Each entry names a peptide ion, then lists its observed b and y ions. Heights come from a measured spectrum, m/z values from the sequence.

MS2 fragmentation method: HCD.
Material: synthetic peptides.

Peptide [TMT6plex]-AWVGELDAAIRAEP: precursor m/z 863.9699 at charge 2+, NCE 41
[116.071 0.08] [y1]
[301.207 1.00] [b1]
[472.251 0.09] [y4]
[487.287 0.67] [b2]
[586.355 0.27] [b3]
[643.377 0.16] [b4]
[727.410 0.57] [y7]
[772.419 0.41] [b5]
[885.503 0.09] [b6]
[955.521 0.08] [y9]
[1000.530 0.23] [b7]
[1071.567 0.16] [b8]
[1141.585 0.13] [y11]
[1142.604 0.16] [b9]
[1240.653 0.07] [y12]
[1426.733 0.06] [y13]

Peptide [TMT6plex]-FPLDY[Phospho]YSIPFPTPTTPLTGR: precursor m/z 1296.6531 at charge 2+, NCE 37
[175.119 0.09] [y1]
[232.140 0.07] [y2]
[333.188 0.06] [y3]
[377.239 1.00] [b1]
[446.272 0.02] [y4]
[474.291 0.07] [b2]
[543.325 0.30] [y5]
[587.375 0.13] [b3]
[644.373 0.08] [y6]
[702.402 0.51] [b4]
[745.420 0.02] [y7]
[842.473 0.25] [y8]
[943.521 0.02] [y9]
[945.432 0.08] [b5]
[1040.573 0.26] [y10]
[1108.495 0.08] [b6]
[1187.642 0.04] [y11]
[1195.527 0.12] [b7]
[1284.695 0.67] [y12]
[1308.611 0.08] [b8]
[1397.779 0.06] [y13]
[1484.811 0.07] [y14]
[1552.733 0.02] [b10]
[1647.874 0.04] [y15]
[1890.904 0.04] [y16]

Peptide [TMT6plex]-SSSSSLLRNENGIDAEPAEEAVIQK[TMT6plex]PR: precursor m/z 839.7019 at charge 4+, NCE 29
[175.119 0.25] [y1]
[253.168 0.03] [y4+++]
[272.172 0.23] [y2]
[315.218 0.03] [y3++]
[317.202 0.12] [b1]
[379.248 0.04] [y4++]
[404.234 0.06] [b2]
[435.790 0.07] [y5++]
[485.324 0.06] [y6++]
[491.266 0.05] [b3]
[520.843 0.14] [y7++]
[524.303 0.07] [b8++]
[578.298 0.09] [b4]
[581.325 0.05] [b9++]
[585.364 0.12] [y8++]
[629.430 0.08] [y3]
[632.353 0.05] [y15+++]
[645.846 0.11] [b10++]
[649.885 0.06] [y9++]
[665.330 0.23] [b5]
[685.404 0.03] [y10++]
[702.868 0.13] [b11++]
[731.378 0.34] [b12++]
[732.388 0.08] [y18+++]
[733.930 0.26] [y11++]
[757.488 0.18] [y4]
[778.414 0.25] [b6]
[787.920 0.13] [b13++]
[833.970 0.04] [y13++]
[845.434 1.00] [b14++]

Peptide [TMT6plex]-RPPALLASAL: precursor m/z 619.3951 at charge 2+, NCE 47
[132.102 0.42] [y1]
[203.139 0.26] [y2]
[290.171 0.02] [y3]
[361.208 0.01] [y4]
[382.753 1.00] [b5++]
[386.271 0.69] [b1]
[439.295 0.86] [b6++]
[474.813 0.43] [b7++]
[483.324 0.02] [b2]
[518.329 0.12] [b8++]
[553.848 0.01] [b9++]
[580.377 0.05] [b3]
[651.414 0.24] [b4]
[764.498 0.47] [b5]
[852.519 0.04] [y9]
[877.582 0.13] [b6]
[948.619 0.05] [b7]
[1035.651 0.02] [b8]